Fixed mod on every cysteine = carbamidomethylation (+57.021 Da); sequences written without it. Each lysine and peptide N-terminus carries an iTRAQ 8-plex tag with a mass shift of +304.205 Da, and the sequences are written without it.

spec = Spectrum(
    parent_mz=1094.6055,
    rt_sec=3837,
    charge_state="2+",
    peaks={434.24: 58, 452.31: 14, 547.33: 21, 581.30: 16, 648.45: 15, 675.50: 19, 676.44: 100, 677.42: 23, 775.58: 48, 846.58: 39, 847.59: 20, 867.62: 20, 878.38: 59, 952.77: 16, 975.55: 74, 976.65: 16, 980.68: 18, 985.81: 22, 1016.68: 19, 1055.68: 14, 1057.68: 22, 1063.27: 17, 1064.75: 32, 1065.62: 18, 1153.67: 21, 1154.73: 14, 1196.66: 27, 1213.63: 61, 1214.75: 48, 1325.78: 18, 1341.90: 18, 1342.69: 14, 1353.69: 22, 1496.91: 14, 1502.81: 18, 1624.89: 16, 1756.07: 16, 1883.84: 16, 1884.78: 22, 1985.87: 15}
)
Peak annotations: y11 = 1213.63, y12 = 1342.69, y16 2+ = 878.38, b1 = 434.24, b2 = 547.33, b3 = 676.44, b4 = 775.58, b5 = 846.58, b6 = 975.55, b12 = 1502.81, y11-NH3 = 1196.66, y12-NH3 = 1325.78, y15-NH3 = 1624.89, a3 = 648.45, b3 iso1 = 677.42, b5 iso1 = 847.59, b6 iso1 = 976.65, y11 iso1 = 1214.75
Assignment: ELEVAEGGGQVELERLR
Match confidence: probable, 90%
PTMs: only the fixed ones
Chemical formula: C86[13C]7H158N27[15N]O32
Monoisotopic mass: 2187.1802 Da
Precursor mass error: +7.4 ppm
Explained intensity: 63%
Bonds covered: 7 of 16
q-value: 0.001
From protein: Hsp90 co-chaperone Cdc37 (Cdc37, Q63692)
Observed mass: 2187.196 Da

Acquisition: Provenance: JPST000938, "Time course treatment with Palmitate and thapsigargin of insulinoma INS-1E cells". Sample origin: Rattus rattus. Experimental condition: material: INS-1E insulinoma cells; strain: INS-1E. Digest: trypsin. Instrument = LTQ Orbitrap Velos; fragmentation = CID. Fragment masses are of low resolution, good to about 0.5 m/z.